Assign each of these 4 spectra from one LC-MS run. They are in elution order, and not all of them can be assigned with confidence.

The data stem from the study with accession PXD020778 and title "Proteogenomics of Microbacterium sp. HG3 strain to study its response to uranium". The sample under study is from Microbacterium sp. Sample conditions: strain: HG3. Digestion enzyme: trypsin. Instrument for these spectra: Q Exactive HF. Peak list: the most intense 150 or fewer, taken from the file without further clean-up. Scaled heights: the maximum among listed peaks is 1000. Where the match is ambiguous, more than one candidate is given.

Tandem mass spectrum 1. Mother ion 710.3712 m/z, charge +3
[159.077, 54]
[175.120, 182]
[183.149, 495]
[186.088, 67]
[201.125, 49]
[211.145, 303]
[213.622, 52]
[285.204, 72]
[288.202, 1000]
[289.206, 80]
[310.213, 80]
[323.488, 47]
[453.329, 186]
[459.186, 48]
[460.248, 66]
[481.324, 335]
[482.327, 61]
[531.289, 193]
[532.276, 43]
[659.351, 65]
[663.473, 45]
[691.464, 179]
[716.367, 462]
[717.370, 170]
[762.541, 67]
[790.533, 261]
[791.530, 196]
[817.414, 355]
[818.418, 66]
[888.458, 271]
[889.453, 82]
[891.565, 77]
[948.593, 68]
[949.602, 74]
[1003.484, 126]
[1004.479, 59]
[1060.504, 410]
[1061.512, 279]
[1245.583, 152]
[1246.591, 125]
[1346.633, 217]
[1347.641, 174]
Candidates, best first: unknown

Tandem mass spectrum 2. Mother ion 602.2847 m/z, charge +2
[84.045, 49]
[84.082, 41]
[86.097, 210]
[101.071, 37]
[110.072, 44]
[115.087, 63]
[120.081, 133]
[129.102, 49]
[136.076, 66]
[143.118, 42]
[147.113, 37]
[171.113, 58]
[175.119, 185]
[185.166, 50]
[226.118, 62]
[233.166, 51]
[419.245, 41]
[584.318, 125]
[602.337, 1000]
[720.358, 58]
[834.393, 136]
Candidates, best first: {"SGPQNWDMLR": "likely"}
Assigned peaks: 84.045 is Imm-Q-NH3, 86.097 is Imm-L/I, 101.071 is Imm-Q, 175.119 is y1, 226.118 is internal-PQ, 419.245 is y3, 720.358 is y5, 834.393 is y6

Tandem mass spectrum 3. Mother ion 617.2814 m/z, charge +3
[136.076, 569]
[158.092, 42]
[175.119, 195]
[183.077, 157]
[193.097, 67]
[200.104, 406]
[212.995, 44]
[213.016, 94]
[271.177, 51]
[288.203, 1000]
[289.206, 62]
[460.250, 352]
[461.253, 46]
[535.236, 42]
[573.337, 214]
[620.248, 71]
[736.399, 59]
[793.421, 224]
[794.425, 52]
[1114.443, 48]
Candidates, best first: none found

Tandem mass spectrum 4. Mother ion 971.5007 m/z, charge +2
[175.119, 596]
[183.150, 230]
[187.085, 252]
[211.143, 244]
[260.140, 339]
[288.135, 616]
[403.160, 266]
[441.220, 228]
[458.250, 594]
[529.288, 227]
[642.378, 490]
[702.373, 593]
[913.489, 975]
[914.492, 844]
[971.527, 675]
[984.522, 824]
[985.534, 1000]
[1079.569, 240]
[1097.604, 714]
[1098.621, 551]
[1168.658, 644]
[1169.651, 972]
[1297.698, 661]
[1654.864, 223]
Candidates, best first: not identified
Part of the spectrum fits: TWDELQALAGVDLAPWR, charge 2, m/z 971.00; its peaks: 175.119 is y1, 288.135 is b2, 403.160 is b3, 458.250 is y3, 529.288 is y4, 913.489 is y8, 984.522 is y9, 1097.604 is y10